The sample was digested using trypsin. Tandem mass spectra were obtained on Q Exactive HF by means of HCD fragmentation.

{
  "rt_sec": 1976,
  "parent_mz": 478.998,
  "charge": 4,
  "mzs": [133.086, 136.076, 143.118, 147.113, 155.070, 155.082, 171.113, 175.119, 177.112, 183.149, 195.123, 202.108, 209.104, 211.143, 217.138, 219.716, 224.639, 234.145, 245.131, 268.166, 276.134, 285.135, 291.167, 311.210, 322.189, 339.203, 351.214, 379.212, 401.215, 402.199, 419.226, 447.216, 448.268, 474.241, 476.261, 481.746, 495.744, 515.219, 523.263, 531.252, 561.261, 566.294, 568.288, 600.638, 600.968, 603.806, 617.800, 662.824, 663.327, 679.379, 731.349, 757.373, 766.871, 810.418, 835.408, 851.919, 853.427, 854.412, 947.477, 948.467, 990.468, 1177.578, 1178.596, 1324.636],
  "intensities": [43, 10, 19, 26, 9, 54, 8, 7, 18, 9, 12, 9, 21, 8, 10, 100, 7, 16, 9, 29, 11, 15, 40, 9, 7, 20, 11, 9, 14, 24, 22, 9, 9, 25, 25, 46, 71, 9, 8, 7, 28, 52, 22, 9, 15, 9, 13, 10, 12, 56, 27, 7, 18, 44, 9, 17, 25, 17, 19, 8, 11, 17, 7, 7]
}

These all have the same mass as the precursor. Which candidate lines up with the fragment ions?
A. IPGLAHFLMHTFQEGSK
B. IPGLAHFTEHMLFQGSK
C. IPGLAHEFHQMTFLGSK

IPGLAHFTEHMLFQGSK, listed as B. Matched b and y ions per candidate: 13 for A, 20 for B and 12 for C.

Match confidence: near certain, 99%
Marked peaks: {"int GL-CO": 143.118, "y1": 147.113, "int PG": 155.082, "int GL": 171.113, "a2": 183.149, "int AH": 209.104, "b2": 211.143, "int ML-CO": 217.138, "y2": 234.145, "int ML": 245.131, "b3": 268.166, "int FQ": 276.134, "int HF": 285.135, "y3": 291.167, "int LAH": 322.189, "int PGLA": 339.203, "int GLAH": 379.212, "y4-H2O": 401.215, "y4-NH3": 402.199, "y4": 419.226, "y8(2+)": 474.241, "int PGLAH": 476.261, "y5": 566.294, "y15(3+)": 568.288, "y16(3+)": 600.638, "y16(3+) iso1": 600.968, "b11(2+)": 617.800, "y11(2+)": 662.824, "y11(2+) iso1": 663.327, "y6": 679.379, "y12(2+)": 731.349, "y13(2+)": 766.871, "y7": 810.418, "y15(2+)": 851.919, "y8": 947.477, "y10": 1177.578, "y11": 1324.636}